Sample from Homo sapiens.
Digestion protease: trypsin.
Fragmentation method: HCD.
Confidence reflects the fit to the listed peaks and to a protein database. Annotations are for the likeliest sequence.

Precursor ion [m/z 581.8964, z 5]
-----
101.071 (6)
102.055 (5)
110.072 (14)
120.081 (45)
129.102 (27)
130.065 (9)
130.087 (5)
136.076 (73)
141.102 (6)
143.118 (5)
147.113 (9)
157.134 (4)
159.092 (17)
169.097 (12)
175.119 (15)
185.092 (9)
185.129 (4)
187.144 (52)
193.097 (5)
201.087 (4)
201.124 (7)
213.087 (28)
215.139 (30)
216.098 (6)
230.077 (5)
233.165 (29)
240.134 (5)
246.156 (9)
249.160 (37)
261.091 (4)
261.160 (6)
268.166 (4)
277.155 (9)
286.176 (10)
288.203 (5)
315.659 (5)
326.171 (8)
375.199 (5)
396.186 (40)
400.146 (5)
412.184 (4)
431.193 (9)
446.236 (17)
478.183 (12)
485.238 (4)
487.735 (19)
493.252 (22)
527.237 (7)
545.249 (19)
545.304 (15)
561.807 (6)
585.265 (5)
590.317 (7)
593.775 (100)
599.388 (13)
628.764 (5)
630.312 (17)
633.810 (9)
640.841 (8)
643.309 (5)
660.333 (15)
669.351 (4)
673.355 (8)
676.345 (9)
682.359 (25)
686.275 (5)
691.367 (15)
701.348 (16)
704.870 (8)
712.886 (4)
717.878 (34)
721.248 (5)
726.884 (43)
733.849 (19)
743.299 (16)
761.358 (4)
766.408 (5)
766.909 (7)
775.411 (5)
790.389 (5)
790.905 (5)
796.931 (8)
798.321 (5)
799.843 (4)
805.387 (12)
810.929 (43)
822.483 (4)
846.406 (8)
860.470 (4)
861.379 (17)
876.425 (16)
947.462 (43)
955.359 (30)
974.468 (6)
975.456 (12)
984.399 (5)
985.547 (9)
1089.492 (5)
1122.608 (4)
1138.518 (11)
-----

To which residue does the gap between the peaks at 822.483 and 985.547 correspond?
The residue mass of tyrosine (Y) is 163.063, which matches the gap of 163.064.

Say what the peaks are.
{"imm Q": 101.071, "imm E": 102.055, "imm H": 110.072, "imm F": 120.081, "imm Y": 136.076, "internal AP-28": 141.102, "internal AP": 169.097, "y1": 175.119, "internal PD-28": 185.092, "internal PD": 213.087, "internal APA": 240.134, "internal PAV": 268.166, "y5(2+)": 315.659, "internal PVE": 326.171, "y10(3+)": 396.186, "y7(2+)": 431.193, "y13(3+)": 485.238, "y8(2+)": 487.735, "y4": 493.252, "y9(2+)": 545.249, "b9(2+)": 561.807, "y10-17(2+)": 585.265, "b10(2+)": 590.317, "y10(2+)": 593.775, "y5": 630.312, "b11(2+)": 640.841, "y11(2+)": 643.309, "b19(3+)": 682.359, "b12(2+)": 691.367, "y6": 701.348, "b13-18(2+)": 717.878, "b13(2+)": 726.884, "b14-18(2+)": 766.408, "b14-18(2+) iso1": 766.909, "b14(2+)": 775.411, "b15(2+)": 810.929, "b7": 822.483, "b16(2+)": 860.470, "y7": 861.379, "y8": 974.468, "b8": 985.547, "y9": 1089.492, "b9": 1122.608}

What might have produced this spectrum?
{"RPVEQVLYHGTTAPAVPDIC(+57.02)AHGFNR": "high"}
Another precursor seems to contribute: YLAEKYEWDVAEAR, 3+, precursor 581.62. Ions: y2 246.156, b2 277.155, y3 375.199, y4 446.236, y5 545.304, y6 660.333, y7 846.406, y8 975.456, y9 1138.518